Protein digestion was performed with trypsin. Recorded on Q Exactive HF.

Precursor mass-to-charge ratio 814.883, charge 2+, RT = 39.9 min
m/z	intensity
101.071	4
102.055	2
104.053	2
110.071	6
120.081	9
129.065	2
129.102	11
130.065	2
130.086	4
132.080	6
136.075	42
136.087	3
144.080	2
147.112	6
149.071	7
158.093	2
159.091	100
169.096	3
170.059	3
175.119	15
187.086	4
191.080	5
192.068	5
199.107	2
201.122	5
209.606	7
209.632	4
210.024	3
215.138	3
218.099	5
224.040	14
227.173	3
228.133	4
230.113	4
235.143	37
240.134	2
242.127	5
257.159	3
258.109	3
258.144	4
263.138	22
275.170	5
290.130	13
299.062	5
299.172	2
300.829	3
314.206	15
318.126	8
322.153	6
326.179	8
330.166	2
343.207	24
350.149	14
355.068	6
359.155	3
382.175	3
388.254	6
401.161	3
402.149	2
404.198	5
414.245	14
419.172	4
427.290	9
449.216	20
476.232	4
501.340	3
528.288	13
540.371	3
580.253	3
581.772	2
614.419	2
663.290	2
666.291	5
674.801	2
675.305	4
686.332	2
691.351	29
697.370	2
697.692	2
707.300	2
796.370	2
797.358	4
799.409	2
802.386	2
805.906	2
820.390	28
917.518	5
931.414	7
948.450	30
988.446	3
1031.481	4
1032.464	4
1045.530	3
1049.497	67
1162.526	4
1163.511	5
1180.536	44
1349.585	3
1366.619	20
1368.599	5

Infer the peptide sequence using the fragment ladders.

Precursor m/z = 814.883, charge = 2+, neutral mass = 1627.751 Da.

y ions in order from the C-terminus, measured from water plus a proton (19.018):
y1 175.119: +156.101 = R
y3 343.207: +168.088 = a gap, perhaps A + P
y4 414.245: +71.038 = A
y5 528.288: +114.043 = N
y6 691.351: +163.063 = Y
y7 820.390: +129.039 = E
y8 948.450: +128.060 = Q
y9 1049.497: +101.047 = T
y10 1180.536: +131.039 = M
y11 1366.619: +186.083 = W
The gap from the last y ion to the whole peptide (MH+) is 262.14, which corresponds to a gap, perhaps V + Y

Beginning at a proton (1.007), read the b ions from the N-terminus:
b2 263.138: +262.131 = a gap, perhaps V + Y
b3 449.216: +186.078 = W
b4 580.253: +131.037 = M

From these steps alone: <gap 262.131>WMTQEYNA<gap 168.088>R.

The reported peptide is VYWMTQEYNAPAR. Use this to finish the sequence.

262.131 Da is VY, whose residues add up to 262.132.
168.088 Da is PA, whose residues add up to 168.090.
The whole peptide comes to 1627.745 Da, against 1627.751 measured.

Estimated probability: 0.99
Annotation: 101.071 imm Q, 102.055 imm E, 104.053 imm M, 136.075 imm Y, 158.093 y1-NH3, 159.091 imm W, 169.096 internal AP, 175.119 y1, 230.113 internal TQ, 235.143 a2, 240.134 internal APA, 258.109 internal QE, 263.138 b2, 290.130 internal WM-CO, 318.126 internal WM, 322.153 internal YW-CO, 326.179 y3-NH3, 343.207 y3, 350.149 internal YW, 359.155 internal TQE, 401.161 internal WMT-H2O, 414.245 y4, 419.172 internal WMT, 449.216 b3, 528.288 y5, 580.253 b4, 581.772 y10-H2O++, 663.290 b5-H2O, 674.801 y11-H2O++, 675.305 y11-NH3++, 691.351 y6, 802.386 y7-H2O, 820.390 y7, 931.414 y8-NH3, 948.450 y8, 1031.481 y9-H2O, 1032.464 y9-NH3, 1049.497 y9, 1162.526 y10-H2O, 1163.511 y10-NH3, 1180.536 y10, 1349.585 y11-NH3, 1366.619 y11